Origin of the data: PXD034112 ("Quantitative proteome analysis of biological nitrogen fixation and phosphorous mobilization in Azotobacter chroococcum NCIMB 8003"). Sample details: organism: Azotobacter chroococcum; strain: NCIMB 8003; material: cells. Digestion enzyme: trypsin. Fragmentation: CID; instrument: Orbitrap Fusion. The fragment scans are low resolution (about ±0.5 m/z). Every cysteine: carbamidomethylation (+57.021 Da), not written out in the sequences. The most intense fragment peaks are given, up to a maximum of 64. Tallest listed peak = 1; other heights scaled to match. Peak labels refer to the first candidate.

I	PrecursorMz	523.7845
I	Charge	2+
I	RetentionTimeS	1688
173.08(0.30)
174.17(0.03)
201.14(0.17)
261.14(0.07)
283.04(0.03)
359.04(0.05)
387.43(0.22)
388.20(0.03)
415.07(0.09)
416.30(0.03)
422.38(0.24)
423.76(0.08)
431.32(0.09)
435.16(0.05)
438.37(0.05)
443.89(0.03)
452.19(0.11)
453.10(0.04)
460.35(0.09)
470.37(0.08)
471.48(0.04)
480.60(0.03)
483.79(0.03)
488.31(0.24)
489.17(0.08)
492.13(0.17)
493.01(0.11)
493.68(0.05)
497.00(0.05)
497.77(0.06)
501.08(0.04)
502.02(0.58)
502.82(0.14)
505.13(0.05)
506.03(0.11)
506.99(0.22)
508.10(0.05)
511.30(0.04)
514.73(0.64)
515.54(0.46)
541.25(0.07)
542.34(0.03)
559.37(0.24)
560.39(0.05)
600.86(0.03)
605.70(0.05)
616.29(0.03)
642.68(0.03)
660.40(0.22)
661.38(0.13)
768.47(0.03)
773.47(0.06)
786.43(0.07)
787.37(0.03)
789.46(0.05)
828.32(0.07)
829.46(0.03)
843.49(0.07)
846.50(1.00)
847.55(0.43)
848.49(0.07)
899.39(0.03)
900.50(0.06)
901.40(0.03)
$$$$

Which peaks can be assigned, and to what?
  173.08 a(2)
  201.14 b(2)
  261.14 y(2)
  387.43 b(4)
  423.76 y(9)(2+)
  431.32 y(4)
  488.31 y(5) or b(5)
  514.73 p-18(2+)
  559.37 y(6) or b(6)
  616.29 b(7)
  660.40 y(7)
  768.47 b(9)-18
  786.43 b(9)
  787.37 b(9) iso1
  789.46 y(8)
  846.50 y(9)
  847.55 y(9) iso1
  900.50 b(10)
  901.40 b(10) iso1

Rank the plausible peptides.
SIGETAGGINK
Confidence in the match: 0.99